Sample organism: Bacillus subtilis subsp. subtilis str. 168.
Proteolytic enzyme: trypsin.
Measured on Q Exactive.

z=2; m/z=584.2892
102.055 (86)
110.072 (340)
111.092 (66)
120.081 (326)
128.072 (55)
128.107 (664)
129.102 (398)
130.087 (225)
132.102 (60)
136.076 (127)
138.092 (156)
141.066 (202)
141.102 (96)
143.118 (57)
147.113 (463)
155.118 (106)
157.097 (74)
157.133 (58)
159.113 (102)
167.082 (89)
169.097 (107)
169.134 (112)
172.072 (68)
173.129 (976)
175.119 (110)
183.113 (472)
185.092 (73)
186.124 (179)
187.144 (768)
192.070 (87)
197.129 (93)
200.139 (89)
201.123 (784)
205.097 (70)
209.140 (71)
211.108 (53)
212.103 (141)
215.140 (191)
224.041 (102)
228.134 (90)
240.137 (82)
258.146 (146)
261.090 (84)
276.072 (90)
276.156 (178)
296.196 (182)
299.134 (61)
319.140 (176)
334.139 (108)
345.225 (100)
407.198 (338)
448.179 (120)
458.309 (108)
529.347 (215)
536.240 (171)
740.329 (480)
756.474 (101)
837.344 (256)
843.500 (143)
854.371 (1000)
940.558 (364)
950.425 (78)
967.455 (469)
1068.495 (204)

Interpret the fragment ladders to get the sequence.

Since the precursor at m/z 584.2892 has charge 2+, its neutral mass is 1166.564 Da.

Stepping through the y ions from the C-terminus, beginning from water plus a proton (19.018):
y1 147.113: +128.095 = K
y2 276.156: +129.043 = E
y3 407.198: +131.042 = M
y4 536.240: +129.042 = E
y6 740.329: +204.089 = a mass that would fit F + G
y7 854.371: +114.042 = N
y8 967.455: +113.084 = L/I
y9 1068.495: +101.040 = T
What remains between the final y ion and the whole peptide (MH+)? 99.08 = V

The steps fix VTLN[204.089 Da]EMEK, where a mass stands for residues that they leave open. Read L as L or I.

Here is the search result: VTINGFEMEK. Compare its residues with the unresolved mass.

The gap of 204.089 is GF, calculated 204.090.
Calculated mass 1166.564 Da; observed 1166.564 Da.

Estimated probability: 0.99
Peak annotations: Imm-E (102.055), Imm-F (120.081), y1-H2O (129.102), y1-NH3 (130.087), y1 (147.113), int. NG (172.072), a2 (173.129), b2-H2O (183.113), int. TI-CO (187.144), int. TI-H2O (197.129), int. IN-CO (200.139), b2 (201.123), int. GF (205.097), int. TI (215.140), int. IN (228.134), y2-H2O (258.146), int. EM (261.090), y2 (276.156), b3-H2O (296.196), int. NGF (319.140), int. GFE (334.139), y3 (407.198), int. NGFE (448.179), y4 (536.240), y6 (740.329), y7-NH3 (837.344), y7 (854.371), y8-NH3 (950.425), y8 (967.455), y9 (1068.495)